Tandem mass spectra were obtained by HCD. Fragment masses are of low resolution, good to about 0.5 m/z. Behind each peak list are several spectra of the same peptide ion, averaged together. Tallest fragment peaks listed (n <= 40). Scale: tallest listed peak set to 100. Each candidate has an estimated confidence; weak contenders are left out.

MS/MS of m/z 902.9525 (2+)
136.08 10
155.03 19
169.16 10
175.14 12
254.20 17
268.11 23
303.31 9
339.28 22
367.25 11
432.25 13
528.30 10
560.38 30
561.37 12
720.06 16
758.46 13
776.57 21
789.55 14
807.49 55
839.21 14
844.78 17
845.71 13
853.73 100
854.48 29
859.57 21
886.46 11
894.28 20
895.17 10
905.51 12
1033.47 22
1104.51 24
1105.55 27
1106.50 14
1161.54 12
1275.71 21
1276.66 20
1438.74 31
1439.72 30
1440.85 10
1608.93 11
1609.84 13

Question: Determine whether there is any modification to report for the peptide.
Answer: No modification to report.

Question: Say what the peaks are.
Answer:
* 303.31 = y2
* 560.38 = y4
* 1033.47 = y8
* 1161.54 = y9
* 1275.71 = y10
* 1438.74 = y11
* 720.06 = y11++
* 1608.93 = y13
* 853.73 = y14++
* 254.20 = b3
* 367.25 = b4
* 758.46 = y6-H2O
* 886.46 = y7-H2O
* 169.16 = a2
* 339.28 = a4
* 776.57 = y6 or y12++
* 894.28 = precursor-H2O++
* 136.08 = imm. Y
* 561.37 = y4 M+1
* 1276.66 = y10 M+1
* 1439.72 = y11 M+1
* 1609.84 = y13 M+1

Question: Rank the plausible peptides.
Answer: VPGIYNQEQTDAWRK 99%

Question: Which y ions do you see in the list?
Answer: y2, y4, y8, y9, y10, y11, y13 and y14.

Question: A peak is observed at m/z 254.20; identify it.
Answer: m/z 254.20 is labelled b3, which refers to the first 3 residues (VPG), charge 1+.